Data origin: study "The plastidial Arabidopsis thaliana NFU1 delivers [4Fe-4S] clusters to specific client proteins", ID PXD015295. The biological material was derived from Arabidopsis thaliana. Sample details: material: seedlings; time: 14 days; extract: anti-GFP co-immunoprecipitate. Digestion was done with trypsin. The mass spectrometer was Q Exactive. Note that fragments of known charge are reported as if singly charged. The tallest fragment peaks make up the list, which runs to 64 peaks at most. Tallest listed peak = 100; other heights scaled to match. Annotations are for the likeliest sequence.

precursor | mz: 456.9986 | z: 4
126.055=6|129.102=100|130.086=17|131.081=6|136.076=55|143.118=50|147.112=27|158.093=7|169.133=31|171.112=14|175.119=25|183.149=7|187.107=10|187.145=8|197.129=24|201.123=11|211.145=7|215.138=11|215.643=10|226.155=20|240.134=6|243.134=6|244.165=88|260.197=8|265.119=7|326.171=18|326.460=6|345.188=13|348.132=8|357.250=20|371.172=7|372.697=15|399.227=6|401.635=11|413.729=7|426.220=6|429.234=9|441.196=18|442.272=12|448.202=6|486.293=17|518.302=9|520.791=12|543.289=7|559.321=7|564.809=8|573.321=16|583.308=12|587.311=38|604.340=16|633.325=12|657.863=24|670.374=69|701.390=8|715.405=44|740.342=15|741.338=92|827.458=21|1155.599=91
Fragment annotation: {"129.102": "y1-H2O", "1155.599": "b10", "244.165": "y2", "670.374": "y6", "715.405": "b6", "587.311": "b5", "147.112": "y1", "357.250": "y3", "226.155": "y2-H2O", "441.196": "internal PVED", "326.171": "internal PVE", "130.086": "y1-NH3", "486.293": "y4", "573.321": "y5", "345.188": "b3", "520.791": "b9++", "559.321": "a5"}
Match: SRTIEKPVEDPSELPK
Conf.: very strong
Other possibilities: none
Chemical formula: C79H133N21O28
Calculated monoisotopic mass: 1823.9629 Da
Error: +1.3 ppm
Measured neutral mass: 1823.965 Da
Order not shown by the fragments: S1-T3, I4-E5, P7-E9